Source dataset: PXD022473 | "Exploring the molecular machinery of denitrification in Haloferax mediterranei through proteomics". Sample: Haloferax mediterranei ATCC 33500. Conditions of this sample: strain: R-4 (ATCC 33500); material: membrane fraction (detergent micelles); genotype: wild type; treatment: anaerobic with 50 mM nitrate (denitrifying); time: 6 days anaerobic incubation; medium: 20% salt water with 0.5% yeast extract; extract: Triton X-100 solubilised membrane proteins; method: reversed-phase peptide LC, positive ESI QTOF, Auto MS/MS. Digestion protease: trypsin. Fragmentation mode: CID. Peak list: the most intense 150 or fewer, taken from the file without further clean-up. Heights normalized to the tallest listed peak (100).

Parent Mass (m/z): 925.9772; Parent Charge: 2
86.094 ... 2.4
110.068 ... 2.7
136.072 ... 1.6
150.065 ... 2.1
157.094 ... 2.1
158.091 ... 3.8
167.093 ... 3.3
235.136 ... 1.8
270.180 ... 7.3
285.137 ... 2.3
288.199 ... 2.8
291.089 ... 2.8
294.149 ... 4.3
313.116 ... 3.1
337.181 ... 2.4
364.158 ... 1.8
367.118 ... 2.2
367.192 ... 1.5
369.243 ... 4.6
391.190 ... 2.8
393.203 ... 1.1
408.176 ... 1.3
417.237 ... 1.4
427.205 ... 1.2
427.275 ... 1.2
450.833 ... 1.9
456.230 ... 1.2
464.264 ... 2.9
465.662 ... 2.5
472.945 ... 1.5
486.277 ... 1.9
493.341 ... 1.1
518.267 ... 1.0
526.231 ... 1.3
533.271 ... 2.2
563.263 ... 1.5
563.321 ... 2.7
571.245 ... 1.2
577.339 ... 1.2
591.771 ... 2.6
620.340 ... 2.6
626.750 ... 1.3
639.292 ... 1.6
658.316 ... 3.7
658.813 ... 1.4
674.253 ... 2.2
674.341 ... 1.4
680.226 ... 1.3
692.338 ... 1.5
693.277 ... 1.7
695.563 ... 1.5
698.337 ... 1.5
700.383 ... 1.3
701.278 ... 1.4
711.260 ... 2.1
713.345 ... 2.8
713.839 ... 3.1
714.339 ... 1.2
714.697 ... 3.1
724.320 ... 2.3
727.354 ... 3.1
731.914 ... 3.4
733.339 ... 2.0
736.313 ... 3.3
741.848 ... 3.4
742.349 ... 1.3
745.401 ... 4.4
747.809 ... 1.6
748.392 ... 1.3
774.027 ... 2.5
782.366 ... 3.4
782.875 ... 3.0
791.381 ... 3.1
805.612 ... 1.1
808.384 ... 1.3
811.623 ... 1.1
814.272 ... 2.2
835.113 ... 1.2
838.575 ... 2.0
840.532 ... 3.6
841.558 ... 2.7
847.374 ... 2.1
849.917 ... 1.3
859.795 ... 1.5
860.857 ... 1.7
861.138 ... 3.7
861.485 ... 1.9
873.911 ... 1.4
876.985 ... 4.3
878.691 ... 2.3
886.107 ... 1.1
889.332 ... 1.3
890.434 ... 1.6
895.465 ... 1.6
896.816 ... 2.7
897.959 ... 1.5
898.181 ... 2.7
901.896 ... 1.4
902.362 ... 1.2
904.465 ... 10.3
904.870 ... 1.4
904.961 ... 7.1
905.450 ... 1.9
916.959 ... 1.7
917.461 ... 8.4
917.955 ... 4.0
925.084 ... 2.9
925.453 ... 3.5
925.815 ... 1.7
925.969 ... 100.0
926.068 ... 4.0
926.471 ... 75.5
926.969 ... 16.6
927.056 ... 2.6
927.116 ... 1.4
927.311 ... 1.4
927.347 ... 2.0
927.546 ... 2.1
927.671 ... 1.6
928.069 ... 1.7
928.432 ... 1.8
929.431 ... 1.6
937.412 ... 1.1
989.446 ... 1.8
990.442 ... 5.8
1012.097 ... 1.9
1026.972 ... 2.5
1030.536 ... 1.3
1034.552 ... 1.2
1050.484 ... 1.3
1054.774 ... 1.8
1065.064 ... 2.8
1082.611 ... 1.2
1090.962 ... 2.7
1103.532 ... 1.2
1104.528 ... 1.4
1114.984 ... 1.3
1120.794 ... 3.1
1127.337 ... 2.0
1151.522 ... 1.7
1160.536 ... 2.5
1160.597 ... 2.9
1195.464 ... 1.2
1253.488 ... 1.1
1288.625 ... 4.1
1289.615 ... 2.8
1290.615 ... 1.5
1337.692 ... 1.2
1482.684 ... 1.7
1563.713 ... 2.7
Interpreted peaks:
288.199 y2 +LR
417.237 y3 +E
990.442 y9
1103.532 y10 +I
1160.536 y11 +G
1288.625 y13 +GA
713.345 y14²⁺ +H
1482.684 y15 +G
741.848 y15²⁺
791.381 y16²⁺ +V
157.094 b1 +[Carbamyl]-L
270.180 b2 +L
369.243 b3 +V
563.321 b5 +GH
620.340 b6 +G
748.392 b8 +AG
861.485 b9 +I
1563.713 b16
782.366 b16²⁺
158.091 y1-NH3
733.339 y15-NH3²⁺
916.959 p-H2O²⁺
917.461 p-NH3²⁺
86.094 imm. L/I
110.068 imm. H
742.349 y15²⁺+i
917.955 p-NH3²⁺+i
1104.528 y10+i
Suggested sequence: [Carbamyl]-LLVGHGAGISENAGDELR
Reliability: 85%
Other possibilities: something unlisted [15%]
Formula: C77H127N25O28
Monoisotopic mass: 1849.9282 Da
Share of listed intensity explained: 16%
Measured neutral mass: 1849.940 Da